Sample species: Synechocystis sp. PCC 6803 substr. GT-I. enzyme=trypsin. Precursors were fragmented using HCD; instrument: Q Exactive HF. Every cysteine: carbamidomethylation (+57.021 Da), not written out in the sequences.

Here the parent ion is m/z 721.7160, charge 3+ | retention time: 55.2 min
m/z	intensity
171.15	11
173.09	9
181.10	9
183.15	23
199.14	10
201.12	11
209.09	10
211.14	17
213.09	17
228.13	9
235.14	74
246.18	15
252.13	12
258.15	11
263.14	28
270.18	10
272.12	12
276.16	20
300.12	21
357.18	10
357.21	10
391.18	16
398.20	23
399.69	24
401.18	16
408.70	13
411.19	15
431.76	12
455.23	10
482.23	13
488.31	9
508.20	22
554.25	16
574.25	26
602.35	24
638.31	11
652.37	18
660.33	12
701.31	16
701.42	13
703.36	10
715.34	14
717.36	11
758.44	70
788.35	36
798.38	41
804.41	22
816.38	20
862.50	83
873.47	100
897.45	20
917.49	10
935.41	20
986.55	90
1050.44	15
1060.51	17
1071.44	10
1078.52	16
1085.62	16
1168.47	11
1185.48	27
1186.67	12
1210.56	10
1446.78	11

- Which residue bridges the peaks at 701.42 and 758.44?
  That is a gap of 57.02, so it matches glycine (G) (residue mass 57.02).

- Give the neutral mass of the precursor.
  A neutral mass of 2162.126 Da follows from (m/z − 1.00728) × 3.

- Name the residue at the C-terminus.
  Lysine [K].

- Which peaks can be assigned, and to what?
  246.18 [y(2) +VK], 488.31 [y(4) +LE], 602.35 [y(5) +N], 701.42 [y(6) +V], 758.44 [y(7) +G], 873.47 [y(8) +D], 986.55 [y(9) +L], 1085.62 [y(10) +V], 1186.67 [y(11) +T], 1446.78 [y(13) +PY], 263.14 [b(2) +VY], 660.33 [b(6)], 717.36 [b(7) +G], 1078.52 [b(10) +PYT], 357.21 [y(3)-H2O], 1060.51 [b(10)-H2O], 235.14 [a(2)], 272.12 [internal-DGV], 357.18 [internal-NLE], 398.20 [internal-PTAQ], 455.23 [internal-PTAQG]

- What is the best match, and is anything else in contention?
  1. VYPTAQGPYTVLDGVNLEVK (99%)
Probably mixed in: EALDDHDFQNIPILSYAAK [z=3] - 652.37 [y(6)], 862.50 [y(8)], 1071.44 [b(9)], 1185.48 [b(10)]